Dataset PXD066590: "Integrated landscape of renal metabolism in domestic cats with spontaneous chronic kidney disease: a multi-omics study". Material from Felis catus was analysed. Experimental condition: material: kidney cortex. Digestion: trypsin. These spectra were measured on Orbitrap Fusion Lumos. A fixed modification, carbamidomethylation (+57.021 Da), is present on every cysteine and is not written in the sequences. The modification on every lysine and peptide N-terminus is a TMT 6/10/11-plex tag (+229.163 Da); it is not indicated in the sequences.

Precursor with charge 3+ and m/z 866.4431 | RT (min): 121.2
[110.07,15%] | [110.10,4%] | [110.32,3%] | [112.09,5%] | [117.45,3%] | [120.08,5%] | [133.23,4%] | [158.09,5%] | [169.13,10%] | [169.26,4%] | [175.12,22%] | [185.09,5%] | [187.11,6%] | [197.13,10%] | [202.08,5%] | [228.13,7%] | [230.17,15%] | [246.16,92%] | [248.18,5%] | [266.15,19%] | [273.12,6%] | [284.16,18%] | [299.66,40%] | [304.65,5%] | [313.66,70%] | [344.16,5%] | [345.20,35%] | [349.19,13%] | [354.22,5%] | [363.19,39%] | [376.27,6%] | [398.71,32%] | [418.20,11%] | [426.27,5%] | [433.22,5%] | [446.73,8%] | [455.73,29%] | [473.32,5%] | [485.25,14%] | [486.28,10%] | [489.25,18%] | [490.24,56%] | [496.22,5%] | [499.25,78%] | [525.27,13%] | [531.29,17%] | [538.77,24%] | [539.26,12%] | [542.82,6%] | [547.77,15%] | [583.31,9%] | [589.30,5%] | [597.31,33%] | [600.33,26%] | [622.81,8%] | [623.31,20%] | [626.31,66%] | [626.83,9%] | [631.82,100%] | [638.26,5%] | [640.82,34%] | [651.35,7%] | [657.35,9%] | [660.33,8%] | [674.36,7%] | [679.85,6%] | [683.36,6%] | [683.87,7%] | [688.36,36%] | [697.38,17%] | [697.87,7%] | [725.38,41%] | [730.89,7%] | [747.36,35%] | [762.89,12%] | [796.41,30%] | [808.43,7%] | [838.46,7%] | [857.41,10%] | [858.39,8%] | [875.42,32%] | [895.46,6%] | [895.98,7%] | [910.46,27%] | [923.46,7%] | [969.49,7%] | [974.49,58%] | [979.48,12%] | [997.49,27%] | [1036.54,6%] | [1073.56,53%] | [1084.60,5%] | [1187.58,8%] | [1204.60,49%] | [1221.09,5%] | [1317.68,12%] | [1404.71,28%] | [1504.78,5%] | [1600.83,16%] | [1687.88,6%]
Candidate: N(deam)GSHVANSPVSIMVVQSEIGDAR
Assignment confidence: very high, 99%
Modified residues: deamidation on N1 | Calculated monoisotopic mass: 2596.3118 Da | Error: -1.7 ppm | Intensity explained: 80% | Cleavages seen: 20 of 22 | Source protein: Calponin-homology (CH) domain-containing protein (FLNB, A0ABI7YC43) | Precursor neutral mass: 2596.307 Da
Interpreted peaks: 631.82 [b11-H2O^2+], 246.16 [y2], 499.25 [b8^2+], 313.66 [b4^2+], 626.31 [b4], 974.49 [y9], 490.24 [b8-H2O^2+], 1073.56 [y10], 1204.60 [y11], 725.38 [b5], 363.19 [b5^2+], 688.36 [b12-H2O^2+], 747.36 [y7], 345.20 [b1], 640.82 [b11^2+], 597.31 [b10^2+], 398.71 [b6^2+], 875.42 [y8], 796.41 [b6], 455.73 [b7^2+], 1404.71 [y13], 997.49 [b8], 910.46 [b7], 538.77 [b9-H2O^2+], 175.12 [y1], 266.15 [y5^2+], 284.16 [internal-SPV], 489.25 [b3], 531.29 [y5], 1600.83 [y15], 547.77 [b9^2+], 110.07 [immonium H], 230.17 [whole tag], 762.89 [b13^2+], 1317.68 [y12], 539.26 [b9-NH3^2+], 979.48 [b8-H2O], 418.20 [y4], 857.41 [y8-H2O], 197.13 [internal-PV], 169.13 [internal-PV-CO], 858.39 [y8-NH3], 446.73 [b7-H2O^2+], 660.33 [y6], 1187.58 [y11-NH3], 969.49 [a8], 228.13 [internal-VQ], 273.12 [internal-ANS], 1687.88 [y16], 187.11 [internal-VS], 304.65 [b4-H2O^2+], 112.09 [immonium R-NH3], 344.16 [y3-NH3], 158.09 [y1-NH3], 202.08 [internal-NS], 185.09 [internal-SP]